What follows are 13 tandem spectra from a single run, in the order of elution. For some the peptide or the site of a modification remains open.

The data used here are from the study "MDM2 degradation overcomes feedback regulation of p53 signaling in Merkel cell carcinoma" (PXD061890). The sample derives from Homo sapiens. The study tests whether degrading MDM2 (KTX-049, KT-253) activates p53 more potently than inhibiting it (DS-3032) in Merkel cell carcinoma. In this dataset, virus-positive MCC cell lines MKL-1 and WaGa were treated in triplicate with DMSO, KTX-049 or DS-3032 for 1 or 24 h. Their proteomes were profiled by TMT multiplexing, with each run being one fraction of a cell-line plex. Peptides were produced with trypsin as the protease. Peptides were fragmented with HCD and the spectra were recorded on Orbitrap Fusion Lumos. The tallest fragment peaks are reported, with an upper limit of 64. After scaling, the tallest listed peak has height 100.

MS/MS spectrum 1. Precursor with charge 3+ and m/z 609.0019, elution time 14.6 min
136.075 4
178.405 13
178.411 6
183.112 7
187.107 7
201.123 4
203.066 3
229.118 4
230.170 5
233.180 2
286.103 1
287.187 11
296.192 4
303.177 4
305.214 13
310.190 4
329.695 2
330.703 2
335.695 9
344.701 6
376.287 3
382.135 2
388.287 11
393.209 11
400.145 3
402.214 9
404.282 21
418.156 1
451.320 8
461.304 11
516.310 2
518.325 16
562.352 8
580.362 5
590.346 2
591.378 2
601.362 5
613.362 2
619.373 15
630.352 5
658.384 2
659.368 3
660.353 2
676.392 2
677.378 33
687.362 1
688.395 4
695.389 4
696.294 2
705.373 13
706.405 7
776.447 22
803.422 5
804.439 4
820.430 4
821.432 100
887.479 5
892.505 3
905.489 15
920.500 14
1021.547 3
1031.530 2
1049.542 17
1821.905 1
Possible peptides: {"[TMTpro]-VGGTSDVEVN[Ammonia-loss]EK[TMTpro]": 0.75, "none of these": 0.25}
Fragment annotation:
internal-VE-CO 201.12
internal-SD 203.07
internal-VE 229.12
tag ion 305.21
a1 376.29
b1 404.28
y1 451.32
b2 461.30
b3 518.33
y2-H2O 562.35
y2 580.36
a4 591.38
b4-H2O 601.36
b4 619.37
y3-H2O 659.37
y3-NH3 660.35
y3 677.38
b5-H2O 688.40
b5 706.41
y4 776.45
b6-H2O 803.42
b6 821.43
y5-H2O 887.48
a7 892.51
y5 905.49
b7 920.50
a8 1021.55
b8-H2O 1031.53
b8 1049.54

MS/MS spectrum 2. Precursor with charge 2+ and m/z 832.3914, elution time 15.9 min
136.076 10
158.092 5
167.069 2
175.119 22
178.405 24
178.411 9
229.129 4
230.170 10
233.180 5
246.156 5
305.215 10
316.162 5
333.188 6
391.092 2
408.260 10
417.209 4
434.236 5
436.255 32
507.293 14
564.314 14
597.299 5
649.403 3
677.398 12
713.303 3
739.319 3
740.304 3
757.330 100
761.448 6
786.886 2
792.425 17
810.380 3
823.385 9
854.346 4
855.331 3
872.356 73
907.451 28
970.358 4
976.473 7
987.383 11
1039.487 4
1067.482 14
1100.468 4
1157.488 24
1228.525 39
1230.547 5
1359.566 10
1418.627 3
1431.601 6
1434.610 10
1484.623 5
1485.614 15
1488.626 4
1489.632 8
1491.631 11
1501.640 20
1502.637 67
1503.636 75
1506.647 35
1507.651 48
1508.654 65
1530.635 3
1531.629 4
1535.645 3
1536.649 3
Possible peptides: {"[TMTpro]-MAGIDDC[Carbamidomethyl]YTSAR": 0.99}
Fragment annotation:
imm Y 136.08
y1-NH3 158.09
y1 175.12
y2-NH3 229.13
y2 246.16
tag ion 305.22
y3-NH3 316.16
y3 333.19
internal-DDC[Carbamidomethyl] 391.09
a1 408.26
y4-NH3 417.21
y4 434.24
b1 436.26
b2 507.29
b3 564.31
y5 597.30
a4 649.40
b4 677.40
y6-H2O 739.32
y6-NH3 740.30
y6 757.33
b5 792.43
parent-H2O^2 823.39
y7-H2O 854.35
y7-NH3 855.33
y7 872.36
b6 907.45
y8-NH3 970.36
y8 987.38
a7 1039.49
b7 1067.48
y9 1100.47
y10 1157.49
y11 1228.53
b8 1230.55
b10 1418.63

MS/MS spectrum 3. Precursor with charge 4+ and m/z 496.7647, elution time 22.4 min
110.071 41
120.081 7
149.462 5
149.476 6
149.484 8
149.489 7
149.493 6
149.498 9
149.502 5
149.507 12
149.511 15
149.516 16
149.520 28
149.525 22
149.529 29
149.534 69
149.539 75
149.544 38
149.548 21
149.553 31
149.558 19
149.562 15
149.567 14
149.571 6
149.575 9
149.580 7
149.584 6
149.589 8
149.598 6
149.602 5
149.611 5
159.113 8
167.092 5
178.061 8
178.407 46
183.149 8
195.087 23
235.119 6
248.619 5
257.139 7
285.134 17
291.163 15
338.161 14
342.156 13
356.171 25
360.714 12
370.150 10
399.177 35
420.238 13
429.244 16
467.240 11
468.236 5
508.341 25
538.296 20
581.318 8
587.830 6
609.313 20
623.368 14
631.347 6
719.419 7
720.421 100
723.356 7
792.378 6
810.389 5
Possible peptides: {"GHFGPINSVAFHPDGK[TMTpro]": 0.99}
Fragment annotation:
imm H 110.07
imm F 120.08
a2 167.09
b2 195.09
b5^2 248.62
b3 342.16
internal-AFH 356.17
y4^2 360.71
b4 399.18
y5-H2O^2 420.24
y5^2 429.24
y2 508.34
y7^2 538.30
a6 581.32
y8^2 587.83
b6 609.31
y3 623.37
y9^2 631.35
y4 720.42
b7 723.36
b8-H2O 792.38
b8 810.39

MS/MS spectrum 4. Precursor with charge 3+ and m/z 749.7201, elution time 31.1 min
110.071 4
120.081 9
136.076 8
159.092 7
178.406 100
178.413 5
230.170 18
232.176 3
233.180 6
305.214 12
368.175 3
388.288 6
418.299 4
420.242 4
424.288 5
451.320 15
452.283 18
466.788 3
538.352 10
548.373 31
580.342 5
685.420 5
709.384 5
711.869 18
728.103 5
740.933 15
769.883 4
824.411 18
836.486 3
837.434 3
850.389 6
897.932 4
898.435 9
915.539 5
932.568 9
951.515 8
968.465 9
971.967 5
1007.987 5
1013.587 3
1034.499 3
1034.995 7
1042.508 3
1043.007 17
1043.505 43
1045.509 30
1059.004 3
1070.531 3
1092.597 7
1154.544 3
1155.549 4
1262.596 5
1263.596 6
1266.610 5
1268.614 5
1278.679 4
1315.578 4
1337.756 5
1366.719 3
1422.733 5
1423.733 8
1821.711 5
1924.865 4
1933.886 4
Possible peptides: {"[TMTpro]-FQEDGSWC[Carbamidomethyl]PMRPK[TMTpro] with an M+1 precursor": 0.99}
Fragment annotation:
imm F 120.08
imm W 159.09
tag ion 305.21
a1 424.29
y1 451.32
b1 452.28
y5^2 466.79
y2 548.37
b2 580.34
b3 709.38
y9^2 711.87
b4 824.41
y12^2 897.93
y12^2 M+1 898.44
y5-NH3 915.54
y5 932.57
b6 968.47
y6 1092.60
b7 1154.54
b7 M+1 1155.55
y7 1278.68
y9 1422.73
y9 M+1 1423.73

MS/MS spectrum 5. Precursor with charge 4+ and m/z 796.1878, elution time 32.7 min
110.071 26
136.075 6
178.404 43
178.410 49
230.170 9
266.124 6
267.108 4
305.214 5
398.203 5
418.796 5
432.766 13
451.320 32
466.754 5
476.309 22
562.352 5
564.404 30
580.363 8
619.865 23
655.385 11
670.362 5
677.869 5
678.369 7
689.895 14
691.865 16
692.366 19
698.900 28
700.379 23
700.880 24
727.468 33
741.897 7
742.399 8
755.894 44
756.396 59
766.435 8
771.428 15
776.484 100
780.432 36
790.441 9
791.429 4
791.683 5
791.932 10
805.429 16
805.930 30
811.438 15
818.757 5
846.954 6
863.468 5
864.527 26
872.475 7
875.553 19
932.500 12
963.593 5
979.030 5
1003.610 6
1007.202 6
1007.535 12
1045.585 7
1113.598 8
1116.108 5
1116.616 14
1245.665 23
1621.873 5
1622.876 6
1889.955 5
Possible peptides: {"[TMTpro]-K[TMTpro]VDATDASYPSVNTC[Carbamidomethyl]VHYLK[TMTpro] with an M+1 precursor": 0.99}
Fragment annotation:
imm H 110.07
imm Y 136.08
tag ion 305.21
internal-PSVN 398.20
b2^2 418.80
y4^2 432.77
y1 451.32
b3^2 476.31
b5^2 562.35
y2 564.40
b6^2 619.87
b7^2 655.39
b8-H2O^2 689.90
b8^2 698.90
y3 727.47
b9-H2O^2 771.43
b9^2 780.43
parent-H2O^4 791.43
parent-NH3^4 791.68
parent-NH3^4 M+1 791.93
y11^2 811.44
b17^3 818.76
b11-H2O^2 863.47
y4 864.53
b11^2 872.48
y5 963.59
b13^2 979.03
y11 1621.87
y11 M+1 1622.88

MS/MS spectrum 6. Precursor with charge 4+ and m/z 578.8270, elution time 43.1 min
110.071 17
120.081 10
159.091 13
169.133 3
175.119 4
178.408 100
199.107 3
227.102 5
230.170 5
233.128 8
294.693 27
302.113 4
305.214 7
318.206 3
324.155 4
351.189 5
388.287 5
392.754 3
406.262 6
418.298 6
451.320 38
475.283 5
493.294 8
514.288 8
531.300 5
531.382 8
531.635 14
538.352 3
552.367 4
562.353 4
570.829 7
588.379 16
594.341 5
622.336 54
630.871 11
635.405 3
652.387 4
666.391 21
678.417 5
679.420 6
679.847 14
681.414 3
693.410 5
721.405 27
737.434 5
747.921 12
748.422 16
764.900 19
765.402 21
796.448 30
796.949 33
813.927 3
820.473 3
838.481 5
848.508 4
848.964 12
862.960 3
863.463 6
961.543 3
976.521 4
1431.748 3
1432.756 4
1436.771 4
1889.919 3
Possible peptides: {"[TMTpro]-TALHRHQTGRTC[Carbamidomethyl]HK[TMTpro] with an M+1 precursor": 0.40, "[TMTpro]-MQHVVQLPPEPVQVLHR with an M+1 precursor": 0.05, "none of these": 0.55}
Another sequence also explains some of the peaks.
Fragment annotation (best match):
imm H 110.07
y2^2 294.69
tag ion 305.21
b1 406.26
y1 451.32
y2 588.38

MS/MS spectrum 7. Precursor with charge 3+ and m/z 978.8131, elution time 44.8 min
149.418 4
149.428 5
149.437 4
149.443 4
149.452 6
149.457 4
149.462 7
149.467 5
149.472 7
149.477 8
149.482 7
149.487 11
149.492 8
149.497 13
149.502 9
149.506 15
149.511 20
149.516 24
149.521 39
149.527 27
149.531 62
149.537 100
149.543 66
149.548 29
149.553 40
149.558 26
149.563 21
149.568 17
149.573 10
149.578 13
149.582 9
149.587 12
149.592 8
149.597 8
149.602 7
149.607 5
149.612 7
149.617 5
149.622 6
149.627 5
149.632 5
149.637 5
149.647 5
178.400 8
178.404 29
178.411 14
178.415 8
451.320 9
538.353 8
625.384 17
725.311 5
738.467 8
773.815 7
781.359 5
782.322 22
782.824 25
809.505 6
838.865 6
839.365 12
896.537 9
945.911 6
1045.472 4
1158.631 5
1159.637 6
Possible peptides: {"[TMTpro]-DTEHEESSNDDLVDFSALSSK[TMTpro] with an M+1 precursor": 0.90}
Fragment annotation:
y1 451.32
y2 538.35
y3 625.38
y4 738.47
b11-NH3^2 773.82
b11^2 782.32
b11^2 M+1 782.82
y5 809.51
b12^2 838.87
b12^2 M+1 839.37
y6 896.54
b14^2 945.91
b6 1045.47
y8 1158.63
y8 M+1 1159.64

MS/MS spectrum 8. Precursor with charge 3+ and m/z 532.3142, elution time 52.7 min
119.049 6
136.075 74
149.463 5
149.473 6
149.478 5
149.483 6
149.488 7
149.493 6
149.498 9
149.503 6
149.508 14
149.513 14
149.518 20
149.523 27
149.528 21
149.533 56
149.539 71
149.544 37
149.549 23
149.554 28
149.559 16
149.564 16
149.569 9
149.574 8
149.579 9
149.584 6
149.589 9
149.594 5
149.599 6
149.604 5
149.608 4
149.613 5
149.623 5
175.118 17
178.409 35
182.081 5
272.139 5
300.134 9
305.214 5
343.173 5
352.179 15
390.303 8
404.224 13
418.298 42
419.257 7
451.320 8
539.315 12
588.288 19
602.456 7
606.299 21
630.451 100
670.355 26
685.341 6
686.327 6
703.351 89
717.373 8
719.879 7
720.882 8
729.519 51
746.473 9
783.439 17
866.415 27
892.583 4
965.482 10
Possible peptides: {"[TMTpro]-LLVVYPW[Oxidation]TQR": 0.75, "none of these": 0.25}
Fragment annotation:
imm Y 136.08
y1 175.12
internal-PW[Oxidation]-CO 272.14
internal-PW[Oxidation] 300.13
tag ion 305.21
y5-H2O^2 343.17
y5^2 352.18
a1 390.30
y3 404.22
b1 418.30
y4-H2O 588.29
a3 602.46
y4 606.30
b3 630.45
y5-H2O 685.34
y5-NH3 686.33
y5 703.35
b4 729.52
y6 866.42
b5 892.58
y7 965.48

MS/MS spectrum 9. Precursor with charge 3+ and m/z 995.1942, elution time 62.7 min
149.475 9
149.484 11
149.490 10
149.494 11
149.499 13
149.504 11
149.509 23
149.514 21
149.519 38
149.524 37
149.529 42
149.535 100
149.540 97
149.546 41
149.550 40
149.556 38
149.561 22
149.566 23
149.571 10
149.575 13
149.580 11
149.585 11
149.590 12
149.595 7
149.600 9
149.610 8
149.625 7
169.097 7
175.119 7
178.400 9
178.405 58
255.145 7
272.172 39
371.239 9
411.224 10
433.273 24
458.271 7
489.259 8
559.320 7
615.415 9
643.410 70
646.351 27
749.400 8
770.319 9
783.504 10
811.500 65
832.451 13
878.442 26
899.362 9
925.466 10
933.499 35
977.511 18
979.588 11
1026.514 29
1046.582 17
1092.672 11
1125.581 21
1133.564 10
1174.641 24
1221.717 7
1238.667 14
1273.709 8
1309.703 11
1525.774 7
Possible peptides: {"[TMTpro]-GAPLPAPALEEDDEVQITSVSTSVPR with an M+1 precursor": 0.99}
Fragment annotation:
y1 175.12
y2-NH3 255.15
y2 272.17
y3 371.24
internal-PALE 411.22
b2 433.27
y4 458.27
y5 559.32
a4 615.42
b4 643.41
y6 646.35
a6 783.50
b6 811.50
y8 832.45
y9 933.50
b8 979.59
y10 1046.58
b9 1092.67
y11 1174.64
b10 1221.72
y12 1273.71

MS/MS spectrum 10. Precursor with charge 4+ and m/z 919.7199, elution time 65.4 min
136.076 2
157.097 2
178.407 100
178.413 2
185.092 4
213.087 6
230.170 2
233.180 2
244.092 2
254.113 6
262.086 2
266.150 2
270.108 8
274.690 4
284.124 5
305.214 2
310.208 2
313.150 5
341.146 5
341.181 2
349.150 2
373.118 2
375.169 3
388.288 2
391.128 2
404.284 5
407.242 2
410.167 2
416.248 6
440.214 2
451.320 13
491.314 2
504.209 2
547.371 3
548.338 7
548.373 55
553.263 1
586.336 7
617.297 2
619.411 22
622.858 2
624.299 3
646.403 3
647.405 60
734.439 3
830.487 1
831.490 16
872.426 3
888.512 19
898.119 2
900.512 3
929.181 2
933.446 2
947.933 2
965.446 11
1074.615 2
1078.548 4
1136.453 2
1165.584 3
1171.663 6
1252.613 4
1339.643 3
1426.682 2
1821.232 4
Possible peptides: {"[TMTpro]-VSGVPSSC[Carbamidomethyl]SSSSLENM[Oxidation]LLFNSPSVGPDAPK[TMTpro] with an M+1 precursor": 0.98}
Fragment annotation:
internal-GV 157.10
internal-PS 185.09
internal-PD 213.09
internal-EN 244.09
internal-NM[Oxidation] 262.09
internal-GPD 270.11
y2^2 274.69
internal-PDA 284.12
tag ion 305.21
y3^2 310.21
internal-GPDA 341.15
internal-SGVP 341.18
internal-FNS 349.15
internal-ENM[Oxidation]-H2O 373.12
internal-NM[Oxidation]L 375.17
internal-ENM[Oxidation] 391.13
b1 404.28
y5-H2O^2 407.24
y5^2 416.25
y1 451.32
b2 491.31
internal-LENM[Oxidation] 504.21
b3 548.34
y2 548.37
internal-PSVGPD 553.26
y9^2 586.34
y3 619.41
b4 647.41
y4 734.44
b6 831.49
y6 888.51
b7-H2O 900.51
y8 1074.62
b8 1078.55
b9 1165.58
y9 1171.66
b10 1252.61
b11 1339.64
b12 1426.68

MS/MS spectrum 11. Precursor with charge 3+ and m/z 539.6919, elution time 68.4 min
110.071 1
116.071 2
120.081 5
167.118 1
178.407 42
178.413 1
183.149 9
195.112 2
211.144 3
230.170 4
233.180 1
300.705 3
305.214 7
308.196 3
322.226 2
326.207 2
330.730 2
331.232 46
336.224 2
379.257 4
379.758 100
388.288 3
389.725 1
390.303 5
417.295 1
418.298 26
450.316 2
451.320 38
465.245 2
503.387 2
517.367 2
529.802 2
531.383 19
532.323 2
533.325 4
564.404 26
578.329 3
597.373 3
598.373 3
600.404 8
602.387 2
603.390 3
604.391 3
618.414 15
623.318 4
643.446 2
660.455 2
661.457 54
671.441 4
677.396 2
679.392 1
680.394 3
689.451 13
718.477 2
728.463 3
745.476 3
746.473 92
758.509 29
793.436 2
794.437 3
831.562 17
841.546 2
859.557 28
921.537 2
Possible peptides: {"[TMTpro]-LISAGLPPLK[TMTpro]": 0.99}
Fragment annotation:
internal-PP-CO 167.12
internal-LP-CO 183.15
internal-PP 195.11
internal-LP 211.14
tag ion 305.21
internal-LPP 308.20
y3^2 331.23
y4^2 379.76
a1 390.30
b1 418.30
y1 451.32
a2 503.39
b2 531.38
y2 564.40
b3-H2O 600.40
b3 618.41
y3-H2O 643.45
y3 661.46
b4-H2O 671.44
b4 689.45
a5 718.48
b5-H2O 728.46
b5 746.47
y4 758.51
a6 831.56
b6-H2O 841.55
b6 859.56

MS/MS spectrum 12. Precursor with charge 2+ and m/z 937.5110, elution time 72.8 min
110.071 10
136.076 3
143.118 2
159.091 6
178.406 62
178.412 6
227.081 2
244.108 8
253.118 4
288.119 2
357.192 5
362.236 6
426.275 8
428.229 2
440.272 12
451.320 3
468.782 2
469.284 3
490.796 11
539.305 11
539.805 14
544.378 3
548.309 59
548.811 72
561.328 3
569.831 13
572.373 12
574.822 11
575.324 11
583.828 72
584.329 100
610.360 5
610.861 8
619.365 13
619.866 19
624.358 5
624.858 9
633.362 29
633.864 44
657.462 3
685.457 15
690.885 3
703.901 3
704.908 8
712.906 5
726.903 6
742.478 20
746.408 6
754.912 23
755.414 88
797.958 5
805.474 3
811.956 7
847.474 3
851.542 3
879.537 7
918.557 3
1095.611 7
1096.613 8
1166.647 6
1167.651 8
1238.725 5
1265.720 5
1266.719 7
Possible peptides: {"[TMTpro]-GPLLGHTDAVWGLAY": 0.99}
Fragment annotation:
imm H 110.07
imm Y 136.08
imm W 159.09
y2 253.12
internal-TDA 288.12
internal-AVW 357.19
b1 362.24
internal-WGLA 428.23
b7^2 490.80
b8-H2O^2 539.31
b8-H2O^2 M+1 539.81
a3 544.38
b8^2 548.31
b8^2 M+1 548.81
b3 572.37
b9-H2O^2 574.82
b9-H2O^2 M+1 575.32
b9^2 583.83
b9^2 M+1 584.33
b10-H2O^2 624.36
b10^2 633.36
b10^2 M+1 633.86
a4 657.46
b4 685.46
b5 742.48
b12^2 754.91
a6 851.54
b6 879.54
b8 1095.61
b8 M+1 1096.61
b9 1166.65
b9 M+1 1167.65
b10 1265.72
b10 M+1 1266.72

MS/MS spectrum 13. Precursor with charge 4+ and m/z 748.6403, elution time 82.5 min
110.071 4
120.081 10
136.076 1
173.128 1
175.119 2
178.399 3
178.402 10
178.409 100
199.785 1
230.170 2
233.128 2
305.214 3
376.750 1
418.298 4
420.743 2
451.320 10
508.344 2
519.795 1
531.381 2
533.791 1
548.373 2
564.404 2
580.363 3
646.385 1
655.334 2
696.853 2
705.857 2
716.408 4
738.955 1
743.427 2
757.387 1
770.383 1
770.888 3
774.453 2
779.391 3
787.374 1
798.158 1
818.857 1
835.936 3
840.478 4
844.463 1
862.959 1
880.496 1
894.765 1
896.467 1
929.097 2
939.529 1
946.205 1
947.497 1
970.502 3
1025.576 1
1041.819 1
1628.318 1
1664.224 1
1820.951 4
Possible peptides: {"[TMTpro]-NLNPHWNETFLFEGFPYEK[TMTpro] with an M+1 precursor": 0.98}
Fragment annotation:
imm H 110.07
imm F 120.08
imm Y 136.08
tag ion 305.21
y4^2 420.74
y1 451.32
b6^2 533.79
y2 580.36
b3 646.39
b8^2 655.33
b9-H2O^2 696.85
b9^2 705.86
b10-H2O^2 770.38
b10-H2O^2 M+1 770.89
b10^2 779.39
b11^2 835.94
y4 840.48
b5 880.50